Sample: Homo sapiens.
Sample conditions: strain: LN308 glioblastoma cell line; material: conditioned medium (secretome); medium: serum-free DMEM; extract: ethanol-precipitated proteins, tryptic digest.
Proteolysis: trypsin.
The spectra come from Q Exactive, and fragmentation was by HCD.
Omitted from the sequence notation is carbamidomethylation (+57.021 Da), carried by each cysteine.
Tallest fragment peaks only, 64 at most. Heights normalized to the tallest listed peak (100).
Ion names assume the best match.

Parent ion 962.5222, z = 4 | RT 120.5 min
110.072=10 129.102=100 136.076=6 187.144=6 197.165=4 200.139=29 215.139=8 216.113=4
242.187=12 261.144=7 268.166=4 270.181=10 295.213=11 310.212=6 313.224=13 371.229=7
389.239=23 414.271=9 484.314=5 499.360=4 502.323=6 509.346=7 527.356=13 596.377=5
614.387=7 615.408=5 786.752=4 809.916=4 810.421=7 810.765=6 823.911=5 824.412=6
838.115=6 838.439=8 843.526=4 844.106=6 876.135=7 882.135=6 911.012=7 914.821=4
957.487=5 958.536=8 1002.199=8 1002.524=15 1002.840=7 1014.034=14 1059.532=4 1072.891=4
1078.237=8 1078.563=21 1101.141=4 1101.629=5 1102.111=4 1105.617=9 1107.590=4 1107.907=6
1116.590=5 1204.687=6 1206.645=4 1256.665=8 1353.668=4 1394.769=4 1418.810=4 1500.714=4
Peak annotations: 200.139 b2 | 389.239 y3 | 1078.563 y30^3 | 1014.034 b20^2 | 527.356 b5 | 313.224 b3 | 242.187 internal KL | 295.213 b3-H2O | 110.072 imm H | 414.271 b4 | 1105.617 y9 | 1256.665 b25-H2O^2 | 958.536 y8 | 1078.237 b31^3 | 215.139 internal LT | 1002.199 b29^3 | 614.387 b6 | 911.012 y16^2 | 509.346 b5-H2O | 261.144 y2 | 371.229 y3-H2O | 810.421 b24^3 | 844.106 b25^3 | 1204.687 y10 | 502.323 y4 | 136.076 imm Y | 824.412 b16^2 13C | 187.144 internal LT-CO | 823.911 b16^2 | 484.314 y4-H2O | 615.408 y5 | 596.377 b6-H2O | 957.487 b19^2 | 786.752 b23^3 | 1101.141 y20^2 | 1418.810 y12 | 843.526 y7 | 268.166 internal PGI | 1107.590 y31^3 | 914.821 b27^3 | 499.360 a5
Possible identities:
- AKLTISPDYAYGATGHPGIIPPHATLVFDVELLKLE (confidence 99%)
Mass error: -0.3 ppm
Intensity explained: 60%
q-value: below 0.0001
Order not fixed by the main ion series: A1-K2, P7-H16, P17-I19, P21-H23, V30-E31, L35-E36